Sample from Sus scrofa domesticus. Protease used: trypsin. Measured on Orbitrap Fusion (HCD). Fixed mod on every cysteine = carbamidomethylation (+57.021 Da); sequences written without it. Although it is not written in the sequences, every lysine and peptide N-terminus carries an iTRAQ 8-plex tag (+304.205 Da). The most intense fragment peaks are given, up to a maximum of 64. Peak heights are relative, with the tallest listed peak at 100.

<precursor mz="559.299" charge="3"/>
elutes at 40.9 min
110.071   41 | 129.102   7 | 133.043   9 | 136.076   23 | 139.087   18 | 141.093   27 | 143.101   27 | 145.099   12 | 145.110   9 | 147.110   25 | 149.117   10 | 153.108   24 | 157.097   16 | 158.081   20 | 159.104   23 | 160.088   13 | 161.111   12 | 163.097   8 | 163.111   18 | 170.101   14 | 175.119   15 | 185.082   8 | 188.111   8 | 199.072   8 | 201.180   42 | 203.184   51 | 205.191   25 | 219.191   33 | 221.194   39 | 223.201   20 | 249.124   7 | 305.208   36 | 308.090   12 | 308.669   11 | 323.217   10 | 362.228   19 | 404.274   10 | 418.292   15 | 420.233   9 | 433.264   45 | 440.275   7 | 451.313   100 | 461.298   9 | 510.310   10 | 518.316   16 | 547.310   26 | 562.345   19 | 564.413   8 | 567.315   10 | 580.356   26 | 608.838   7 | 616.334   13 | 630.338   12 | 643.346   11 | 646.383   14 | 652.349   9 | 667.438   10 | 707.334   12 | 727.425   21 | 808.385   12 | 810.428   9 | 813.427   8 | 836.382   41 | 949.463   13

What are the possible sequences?
QNCELFEK - high, 99%

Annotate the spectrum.
133.043 -> imm(C(cam)); 305.208 -> tag ion; 433.264 -> b1; 451.313 -> y1; 547.310 -> b2; 562.345 -> y2-H2O; 580.356 -> y2; 707.334 -> b3; 727.425 -> y3; 808.385 -> a4; 836.382 -> b4; 949.463 -> b5

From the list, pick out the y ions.
y1, y2 and y3.

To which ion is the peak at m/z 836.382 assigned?
Peak m/z 836.382 -> b4: the first 4 residues (QNCE), charge 1+.